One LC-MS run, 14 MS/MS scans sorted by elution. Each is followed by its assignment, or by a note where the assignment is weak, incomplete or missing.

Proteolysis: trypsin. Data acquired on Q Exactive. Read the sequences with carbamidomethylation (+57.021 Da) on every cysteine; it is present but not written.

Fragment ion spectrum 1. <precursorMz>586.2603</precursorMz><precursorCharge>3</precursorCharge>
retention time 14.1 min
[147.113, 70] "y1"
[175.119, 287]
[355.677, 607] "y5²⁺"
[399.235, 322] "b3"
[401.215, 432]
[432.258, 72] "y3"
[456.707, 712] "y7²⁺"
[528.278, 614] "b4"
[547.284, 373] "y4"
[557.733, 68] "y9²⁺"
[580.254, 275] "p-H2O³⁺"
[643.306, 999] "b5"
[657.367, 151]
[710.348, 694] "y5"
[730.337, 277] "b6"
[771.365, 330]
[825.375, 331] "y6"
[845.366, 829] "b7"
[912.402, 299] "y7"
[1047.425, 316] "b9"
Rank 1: REIEN[Deamidated]SDSDYDREK
Probability: 99%
Precursor error: +2.5 ppm

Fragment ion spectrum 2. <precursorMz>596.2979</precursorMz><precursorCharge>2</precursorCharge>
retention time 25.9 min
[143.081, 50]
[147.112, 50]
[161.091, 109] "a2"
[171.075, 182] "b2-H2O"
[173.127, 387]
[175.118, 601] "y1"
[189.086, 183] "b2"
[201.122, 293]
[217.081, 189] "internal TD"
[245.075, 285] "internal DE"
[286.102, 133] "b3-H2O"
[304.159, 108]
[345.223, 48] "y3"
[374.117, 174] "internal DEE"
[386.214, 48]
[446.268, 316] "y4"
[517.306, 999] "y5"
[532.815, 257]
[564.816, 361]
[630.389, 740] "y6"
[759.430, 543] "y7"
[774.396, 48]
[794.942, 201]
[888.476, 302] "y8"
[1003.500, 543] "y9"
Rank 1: STDEEIATAVR
Probability: 99%
Precursor error: +2.8 ppm

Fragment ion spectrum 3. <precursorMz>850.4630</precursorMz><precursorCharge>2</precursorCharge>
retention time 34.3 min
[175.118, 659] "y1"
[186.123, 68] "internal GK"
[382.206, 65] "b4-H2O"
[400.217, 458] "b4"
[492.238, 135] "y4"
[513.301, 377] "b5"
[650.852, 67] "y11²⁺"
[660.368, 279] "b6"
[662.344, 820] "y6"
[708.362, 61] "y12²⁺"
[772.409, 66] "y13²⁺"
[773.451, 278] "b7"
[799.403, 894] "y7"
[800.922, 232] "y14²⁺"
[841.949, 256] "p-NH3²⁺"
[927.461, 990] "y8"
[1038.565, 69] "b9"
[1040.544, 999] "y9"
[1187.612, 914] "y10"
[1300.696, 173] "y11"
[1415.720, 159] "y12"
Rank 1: VGKDLFIQHGLTTN[Deamidated]R
Probability: 98%
Precursor error: +3.6 ppm

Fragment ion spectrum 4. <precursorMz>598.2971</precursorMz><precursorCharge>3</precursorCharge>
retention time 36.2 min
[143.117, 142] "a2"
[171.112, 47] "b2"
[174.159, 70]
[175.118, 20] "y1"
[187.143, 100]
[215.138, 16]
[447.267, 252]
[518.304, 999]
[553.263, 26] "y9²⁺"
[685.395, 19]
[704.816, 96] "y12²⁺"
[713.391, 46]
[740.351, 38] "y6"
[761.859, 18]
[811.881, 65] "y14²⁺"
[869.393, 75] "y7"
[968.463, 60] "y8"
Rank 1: GITIN[Deamidated]TSHVEYETATR
Probability: 85%
Lower-ranked matches: none of these 15%
Precursor error: +3.1 ppm

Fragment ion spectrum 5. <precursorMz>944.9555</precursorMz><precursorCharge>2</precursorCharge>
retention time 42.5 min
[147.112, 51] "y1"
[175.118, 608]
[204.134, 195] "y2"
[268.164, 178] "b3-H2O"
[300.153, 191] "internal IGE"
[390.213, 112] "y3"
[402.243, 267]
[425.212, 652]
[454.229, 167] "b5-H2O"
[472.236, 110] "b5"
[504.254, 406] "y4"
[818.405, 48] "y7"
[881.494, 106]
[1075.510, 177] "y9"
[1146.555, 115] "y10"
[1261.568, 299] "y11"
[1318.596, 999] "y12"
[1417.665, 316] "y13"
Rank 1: ATIGEVGN[Deamidated]AEQSNINWGK
Probability: 98%
Precursor error: +0.1 ppm

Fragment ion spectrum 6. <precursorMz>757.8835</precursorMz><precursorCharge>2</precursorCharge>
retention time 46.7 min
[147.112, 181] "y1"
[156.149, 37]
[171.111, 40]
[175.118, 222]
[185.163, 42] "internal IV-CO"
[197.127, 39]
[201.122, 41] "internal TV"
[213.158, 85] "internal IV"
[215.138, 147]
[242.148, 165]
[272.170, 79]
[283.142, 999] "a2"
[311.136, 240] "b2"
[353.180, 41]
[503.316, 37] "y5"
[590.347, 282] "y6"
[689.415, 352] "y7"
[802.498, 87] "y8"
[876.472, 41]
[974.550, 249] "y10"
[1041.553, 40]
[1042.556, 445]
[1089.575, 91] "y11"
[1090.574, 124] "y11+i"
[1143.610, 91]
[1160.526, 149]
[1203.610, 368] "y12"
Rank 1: YFNDGDIVSGTVVK selected as M+1
Probability: 99%

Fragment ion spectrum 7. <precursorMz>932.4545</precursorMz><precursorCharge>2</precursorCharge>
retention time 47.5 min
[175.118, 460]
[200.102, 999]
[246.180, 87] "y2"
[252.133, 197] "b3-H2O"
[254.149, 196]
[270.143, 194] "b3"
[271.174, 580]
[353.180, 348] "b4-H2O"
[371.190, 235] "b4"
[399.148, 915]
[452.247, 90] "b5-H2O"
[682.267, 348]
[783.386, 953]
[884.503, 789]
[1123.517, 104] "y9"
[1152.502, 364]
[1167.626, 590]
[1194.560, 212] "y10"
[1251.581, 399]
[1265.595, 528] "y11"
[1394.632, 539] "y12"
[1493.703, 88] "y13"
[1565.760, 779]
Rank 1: PTATVEAAN[Deamidated]EQLDNYVK
Probability: 35%
Lower-ranked matches: PTATVEAANEQLDN[Deamidated]YVK 30%; PTATVEAANEQ[Deamidated]LDNYVK 20%; none of these 15%

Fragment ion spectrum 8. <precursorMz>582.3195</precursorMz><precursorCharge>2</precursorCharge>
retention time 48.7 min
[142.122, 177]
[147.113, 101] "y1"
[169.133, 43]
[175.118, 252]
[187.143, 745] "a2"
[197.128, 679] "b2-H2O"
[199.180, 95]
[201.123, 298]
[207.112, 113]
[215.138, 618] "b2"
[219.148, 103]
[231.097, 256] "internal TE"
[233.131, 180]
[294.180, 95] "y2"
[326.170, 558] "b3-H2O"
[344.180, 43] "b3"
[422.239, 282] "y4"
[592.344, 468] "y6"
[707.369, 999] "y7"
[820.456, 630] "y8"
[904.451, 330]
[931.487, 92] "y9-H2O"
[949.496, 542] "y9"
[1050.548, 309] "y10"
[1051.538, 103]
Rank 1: ITEIN[Deamidated]GLGAFK
Probability: 99%
Precursor error: +0.9 ppm

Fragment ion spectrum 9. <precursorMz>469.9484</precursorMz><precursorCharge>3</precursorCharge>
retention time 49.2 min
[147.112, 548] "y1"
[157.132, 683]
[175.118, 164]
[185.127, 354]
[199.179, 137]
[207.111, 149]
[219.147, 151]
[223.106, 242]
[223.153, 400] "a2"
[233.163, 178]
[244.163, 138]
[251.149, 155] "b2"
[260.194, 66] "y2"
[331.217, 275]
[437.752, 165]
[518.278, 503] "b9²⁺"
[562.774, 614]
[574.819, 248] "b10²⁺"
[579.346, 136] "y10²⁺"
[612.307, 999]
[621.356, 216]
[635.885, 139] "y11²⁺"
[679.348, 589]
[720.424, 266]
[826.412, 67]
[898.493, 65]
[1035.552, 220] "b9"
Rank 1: HITLRN[Deamidated]ELGLLK
Probability: 70%
Lower-ranked matches: none of these 30%

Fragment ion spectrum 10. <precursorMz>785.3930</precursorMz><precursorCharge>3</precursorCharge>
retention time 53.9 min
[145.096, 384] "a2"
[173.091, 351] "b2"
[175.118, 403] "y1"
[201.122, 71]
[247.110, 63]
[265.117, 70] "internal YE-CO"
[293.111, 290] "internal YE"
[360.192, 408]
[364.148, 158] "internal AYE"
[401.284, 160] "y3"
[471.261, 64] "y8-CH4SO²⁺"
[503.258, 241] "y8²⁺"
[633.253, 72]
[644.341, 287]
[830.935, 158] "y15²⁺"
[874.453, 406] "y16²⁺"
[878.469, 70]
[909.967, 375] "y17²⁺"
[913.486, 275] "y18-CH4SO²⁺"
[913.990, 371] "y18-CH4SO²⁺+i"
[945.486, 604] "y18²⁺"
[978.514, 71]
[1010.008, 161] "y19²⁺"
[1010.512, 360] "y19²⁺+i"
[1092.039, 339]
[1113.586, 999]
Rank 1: TAYEAASGIIAVSN[Deamidated]GM[Oxidation]REDILR
Probability: 85%
Lower-ranked matches: none of these 15%
Precursor error: -0.5 ppm

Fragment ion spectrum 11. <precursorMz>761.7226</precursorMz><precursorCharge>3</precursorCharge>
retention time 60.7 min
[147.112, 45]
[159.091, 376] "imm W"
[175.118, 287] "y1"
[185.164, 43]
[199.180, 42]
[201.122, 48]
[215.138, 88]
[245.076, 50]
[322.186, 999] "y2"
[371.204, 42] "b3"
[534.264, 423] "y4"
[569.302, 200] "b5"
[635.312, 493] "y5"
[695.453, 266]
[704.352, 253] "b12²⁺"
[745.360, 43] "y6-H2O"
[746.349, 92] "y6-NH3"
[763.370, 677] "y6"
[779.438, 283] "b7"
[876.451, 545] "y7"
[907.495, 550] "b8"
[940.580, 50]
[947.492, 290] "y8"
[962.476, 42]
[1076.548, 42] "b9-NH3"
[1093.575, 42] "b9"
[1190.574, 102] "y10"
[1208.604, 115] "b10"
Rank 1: VDRPTPLQWN[Deamidated]QAIQTPDFR
Probability: 90%
Lower-ranked matches: VDRPTPLQWNQ[Deamidated]AIQTPDFR 10%
Precursor error: +0.7 ppm

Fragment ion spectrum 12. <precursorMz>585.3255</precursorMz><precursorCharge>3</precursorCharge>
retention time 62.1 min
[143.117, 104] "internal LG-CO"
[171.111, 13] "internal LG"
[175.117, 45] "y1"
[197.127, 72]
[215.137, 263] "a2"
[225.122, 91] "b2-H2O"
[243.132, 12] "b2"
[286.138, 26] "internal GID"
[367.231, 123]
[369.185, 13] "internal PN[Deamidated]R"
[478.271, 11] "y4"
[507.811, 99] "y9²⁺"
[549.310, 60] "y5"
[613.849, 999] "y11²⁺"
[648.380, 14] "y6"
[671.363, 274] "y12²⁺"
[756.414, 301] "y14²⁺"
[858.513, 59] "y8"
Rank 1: ELGIDPN[Deamidated]RPIVAFVGR
Probability: 98%
Precursor error: +1.4 ppm

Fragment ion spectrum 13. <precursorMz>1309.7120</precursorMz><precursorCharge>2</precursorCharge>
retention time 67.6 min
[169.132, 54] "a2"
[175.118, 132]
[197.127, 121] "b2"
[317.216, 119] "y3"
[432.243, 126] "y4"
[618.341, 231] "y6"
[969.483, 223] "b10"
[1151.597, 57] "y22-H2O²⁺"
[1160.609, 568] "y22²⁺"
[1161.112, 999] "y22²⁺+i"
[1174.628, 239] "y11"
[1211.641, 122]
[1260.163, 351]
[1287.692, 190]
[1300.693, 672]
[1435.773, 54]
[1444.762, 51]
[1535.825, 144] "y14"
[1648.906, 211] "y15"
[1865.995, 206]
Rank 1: VPTPTGSLTDLTFIAEKEVSVDAVK selected as M+1
Probability: 90%

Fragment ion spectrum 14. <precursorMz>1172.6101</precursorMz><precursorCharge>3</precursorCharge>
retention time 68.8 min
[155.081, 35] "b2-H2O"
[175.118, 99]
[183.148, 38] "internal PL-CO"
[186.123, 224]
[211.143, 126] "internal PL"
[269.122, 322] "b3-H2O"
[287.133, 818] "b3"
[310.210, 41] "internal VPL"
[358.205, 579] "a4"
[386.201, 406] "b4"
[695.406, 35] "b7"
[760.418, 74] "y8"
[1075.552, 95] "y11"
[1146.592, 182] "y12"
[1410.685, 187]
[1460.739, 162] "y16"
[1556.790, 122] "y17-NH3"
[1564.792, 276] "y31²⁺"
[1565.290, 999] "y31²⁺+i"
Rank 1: ATNVPLVAEQYENAHGVFIGSAVASEVTAAALDAK selected as M+2
Probability: 30%
Lower-ranked matches: ATNVPLVAEQYEN[Deamidated]AHGVFIGSAVASEVTAAALDAK selected as M+1 20%; ATNVPLVAEQ[Deamidated]YENAHGVFIGSAVASEVTAAALDAK selected as M+1 5%; none of these 45%